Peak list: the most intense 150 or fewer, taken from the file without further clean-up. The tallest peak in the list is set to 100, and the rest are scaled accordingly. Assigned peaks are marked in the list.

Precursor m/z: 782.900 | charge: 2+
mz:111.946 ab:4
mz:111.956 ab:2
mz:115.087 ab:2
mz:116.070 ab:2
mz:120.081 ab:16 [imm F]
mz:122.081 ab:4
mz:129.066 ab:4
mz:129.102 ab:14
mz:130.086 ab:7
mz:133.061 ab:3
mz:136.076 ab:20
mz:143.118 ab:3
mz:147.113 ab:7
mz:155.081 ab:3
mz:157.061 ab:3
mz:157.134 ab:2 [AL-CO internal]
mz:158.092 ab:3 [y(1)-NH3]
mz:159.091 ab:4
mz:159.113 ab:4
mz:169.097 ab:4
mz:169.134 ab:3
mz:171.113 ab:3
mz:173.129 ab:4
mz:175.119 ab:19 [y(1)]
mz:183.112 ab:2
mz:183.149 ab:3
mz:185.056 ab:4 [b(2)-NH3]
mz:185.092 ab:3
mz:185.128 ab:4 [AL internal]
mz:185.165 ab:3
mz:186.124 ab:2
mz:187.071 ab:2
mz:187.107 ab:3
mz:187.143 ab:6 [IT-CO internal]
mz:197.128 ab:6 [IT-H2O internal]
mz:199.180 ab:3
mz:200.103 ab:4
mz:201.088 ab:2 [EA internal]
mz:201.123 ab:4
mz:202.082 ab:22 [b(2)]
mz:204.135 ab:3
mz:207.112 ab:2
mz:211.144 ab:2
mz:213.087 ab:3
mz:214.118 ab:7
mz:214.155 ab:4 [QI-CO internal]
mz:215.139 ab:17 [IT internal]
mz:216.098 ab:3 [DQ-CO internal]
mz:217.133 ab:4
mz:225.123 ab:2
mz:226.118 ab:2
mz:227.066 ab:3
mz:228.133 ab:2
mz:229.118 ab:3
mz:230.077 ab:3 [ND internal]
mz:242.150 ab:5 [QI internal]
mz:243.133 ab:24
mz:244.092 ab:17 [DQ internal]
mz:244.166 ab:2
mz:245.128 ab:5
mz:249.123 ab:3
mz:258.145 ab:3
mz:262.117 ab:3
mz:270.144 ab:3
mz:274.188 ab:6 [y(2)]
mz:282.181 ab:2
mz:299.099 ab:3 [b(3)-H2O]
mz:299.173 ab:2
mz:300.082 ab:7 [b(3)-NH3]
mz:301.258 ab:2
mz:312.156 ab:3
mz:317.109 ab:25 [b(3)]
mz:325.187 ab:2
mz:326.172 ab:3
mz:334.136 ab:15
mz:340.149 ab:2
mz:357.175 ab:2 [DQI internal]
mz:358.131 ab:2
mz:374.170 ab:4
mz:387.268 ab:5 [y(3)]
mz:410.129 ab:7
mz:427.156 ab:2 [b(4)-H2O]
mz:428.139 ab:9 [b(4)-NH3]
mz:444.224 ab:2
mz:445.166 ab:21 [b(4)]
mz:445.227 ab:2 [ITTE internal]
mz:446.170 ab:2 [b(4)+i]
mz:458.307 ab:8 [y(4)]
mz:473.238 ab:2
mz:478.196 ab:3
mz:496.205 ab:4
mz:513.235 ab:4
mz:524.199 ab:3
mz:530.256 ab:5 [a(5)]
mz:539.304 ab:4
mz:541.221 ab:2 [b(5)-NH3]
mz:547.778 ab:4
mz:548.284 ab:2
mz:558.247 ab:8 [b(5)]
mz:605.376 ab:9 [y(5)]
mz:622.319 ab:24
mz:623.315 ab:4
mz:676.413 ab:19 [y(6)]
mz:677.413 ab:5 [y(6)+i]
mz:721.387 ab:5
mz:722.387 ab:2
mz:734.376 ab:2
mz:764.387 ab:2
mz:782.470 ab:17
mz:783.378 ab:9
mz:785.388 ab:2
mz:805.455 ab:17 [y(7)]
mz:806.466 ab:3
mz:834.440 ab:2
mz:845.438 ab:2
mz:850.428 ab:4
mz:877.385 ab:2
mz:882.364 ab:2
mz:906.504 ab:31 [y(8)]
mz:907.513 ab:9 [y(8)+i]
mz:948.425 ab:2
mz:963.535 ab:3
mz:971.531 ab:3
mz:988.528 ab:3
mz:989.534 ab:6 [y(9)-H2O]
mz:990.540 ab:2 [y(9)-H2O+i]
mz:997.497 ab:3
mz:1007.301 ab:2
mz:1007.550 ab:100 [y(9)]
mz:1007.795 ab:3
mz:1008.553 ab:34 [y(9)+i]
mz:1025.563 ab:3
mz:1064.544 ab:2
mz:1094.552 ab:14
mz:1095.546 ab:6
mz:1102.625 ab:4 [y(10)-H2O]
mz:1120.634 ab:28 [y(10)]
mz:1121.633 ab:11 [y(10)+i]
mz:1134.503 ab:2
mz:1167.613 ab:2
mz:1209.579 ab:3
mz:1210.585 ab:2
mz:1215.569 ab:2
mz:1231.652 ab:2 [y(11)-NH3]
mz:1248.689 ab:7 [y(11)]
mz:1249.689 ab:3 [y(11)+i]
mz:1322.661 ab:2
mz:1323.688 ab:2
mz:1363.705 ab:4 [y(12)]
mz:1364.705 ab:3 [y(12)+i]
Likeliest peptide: SNDQITTEAFALVR
Posterior probability: 0.99
Modified residues: none
Chemical formula: C67H109N19O24
Backbone bonds with an ion: 12 of 13
Order taken from the database: S1-N2

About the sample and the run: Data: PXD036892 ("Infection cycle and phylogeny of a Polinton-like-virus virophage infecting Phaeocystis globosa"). Sample conditions: method: Q Exactive HF. The digestion used trypsin. Ion dissociation was performed by HCD.